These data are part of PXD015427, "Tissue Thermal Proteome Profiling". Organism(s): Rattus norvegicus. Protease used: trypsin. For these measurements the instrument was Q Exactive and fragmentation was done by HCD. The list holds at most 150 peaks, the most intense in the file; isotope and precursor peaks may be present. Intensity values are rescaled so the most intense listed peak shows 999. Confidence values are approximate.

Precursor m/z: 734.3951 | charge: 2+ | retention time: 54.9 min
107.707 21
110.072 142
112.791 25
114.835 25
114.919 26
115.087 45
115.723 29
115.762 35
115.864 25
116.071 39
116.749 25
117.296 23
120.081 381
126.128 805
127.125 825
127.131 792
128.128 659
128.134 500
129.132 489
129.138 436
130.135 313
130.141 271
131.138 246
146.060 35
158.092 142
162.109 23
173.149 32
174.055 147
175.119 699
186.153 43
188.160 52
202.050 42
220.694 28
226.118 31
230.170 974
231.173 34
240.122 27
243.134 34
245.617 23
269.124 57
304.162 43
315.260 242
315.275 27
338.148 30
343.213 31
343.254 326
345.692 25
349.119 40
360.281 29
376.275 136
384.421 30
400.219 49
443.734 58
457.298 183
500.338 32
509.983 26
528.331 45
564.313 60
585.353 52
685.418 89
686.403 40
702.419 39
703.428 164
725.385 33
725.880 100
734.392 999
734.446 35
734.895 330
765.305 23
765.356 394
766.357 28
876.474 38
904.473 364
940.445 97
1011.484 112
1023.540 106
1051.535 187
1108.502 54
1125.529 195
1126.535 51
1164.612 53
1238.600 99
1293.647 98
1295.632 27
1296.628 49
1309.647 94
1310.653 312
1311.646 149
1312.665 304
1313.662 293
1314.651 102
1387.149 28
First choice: [TMT6plex]-LNAGTW[Dioxidation]FLER
Chance of being right: 0.90
PTMs: a TMT 6/10/11-plex tag on the N-terminus and dioxidation on W6 | Formula: C64[13C]4H103N16[15N]O19 | Mass error: +2.4 ppm | Intensity explained: 79% | Bond coverage: 9 of 9 | Protein: Glycerophosphodiester phosphodiesterase domain containing 2 (Gdpd2, A0ABK0LW95) | Location: 304-313 | Neutral mass: 1466.776 Da
Fragment annotation:
120.081,imm F
126.128,reporter
127.125,reporter
127.131,reporter
128.128,reporter
128.134,reporter
129.132,reporter
129.138,reporter
130.135,reporter
130.141,reporter
131.138,reporter
158.092,y(1)-NH3
175.119,y(1)
230.170,whole tag
231.173,whole tag iso1
243.134,internal-LE
304.162,y(2)
315.260,a(1)
343.254,b(1)
400.219,y(3)-NH3
457.298,b(2)
500.338,a(3)
528.331,b(3)
564.313,y(4)
585.353,b(4)
686.403,b(5)
725.385,precursor-H2O^2+
725.880,precursor-NH3^2+
734.392,precursor^2+
734.895,precursor^2+ iso1
765.356,y(5)-NH3
766.357,y(5)-NH3 iso1
876.474,a(6)
904.473,b(6)
940.445,y(7)
1011.484,y(8)
1023.540,a(7)
1051.535,b(7)
1108.502,y(9)-NH3
1125.529,y(9)
1126.535,y(9) iso1
1164.612,b(8)
1293.647,b(9)